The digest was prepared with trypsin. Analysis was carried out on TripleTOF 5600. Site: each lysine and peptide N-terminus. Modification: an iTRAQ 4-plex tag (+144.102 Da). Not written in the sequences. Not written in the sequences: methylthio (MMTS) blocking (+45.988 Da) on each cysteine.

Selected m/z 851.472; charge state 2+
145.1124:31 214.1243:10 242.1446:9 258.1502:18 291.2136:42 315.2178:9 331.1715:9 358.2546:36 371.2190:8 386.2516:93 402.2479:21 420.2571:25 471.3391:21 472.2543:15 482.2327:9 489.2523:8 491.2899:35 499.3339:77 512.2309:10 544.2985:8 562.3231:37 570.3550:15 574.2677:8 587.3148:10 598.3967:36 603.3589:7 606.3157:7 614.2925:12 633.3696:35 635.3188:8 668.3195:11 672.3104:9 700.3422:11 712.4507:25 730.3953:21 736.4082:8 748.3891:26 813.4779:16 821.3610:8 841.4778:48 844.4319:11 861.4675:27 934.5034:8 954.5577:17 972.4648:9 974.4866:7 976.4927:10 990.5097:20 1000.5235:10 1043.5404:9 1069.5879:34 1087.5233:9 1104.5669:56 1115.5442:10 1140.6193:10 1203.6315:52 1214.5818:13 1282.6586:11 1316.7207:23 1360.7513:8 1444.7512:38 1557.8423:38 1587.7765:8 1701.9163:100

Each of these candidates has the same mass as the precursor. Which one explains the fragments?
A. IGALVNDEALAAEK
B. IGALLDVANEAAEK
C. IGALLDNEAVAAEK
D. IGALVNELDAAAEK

D, peptide IGALVNELDAAAEK. Compare the matched b and y ions: 15 for A, 11 for B, 13 for C and 21 for D.

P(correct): 0.99
Ions assigned: y1 = 291.21, b2 = 315.22, a3 = 358.25, b3 = 386.25, y2-H2O = 402.25, y2 = 420.26, a4 = 471.34, y3 = 491.29, b4 = 499.33, y4 = 562.32, b5 = 598.40, y5 = 633.37, b6 = 712.45, y6-H2O = 730.40, y6 = 748.39, b7 = 841.48, y7-NH3 = 844.43, y7 = 861.47, b8 = 954.56, y8 = 990.51, b9 = 1069.59, y9-NH3 = 1087.52, y9 = 1104.57, b10 = 1140.62, y10 = 1203.63, y11 = 1316.72, y13 = 1444.75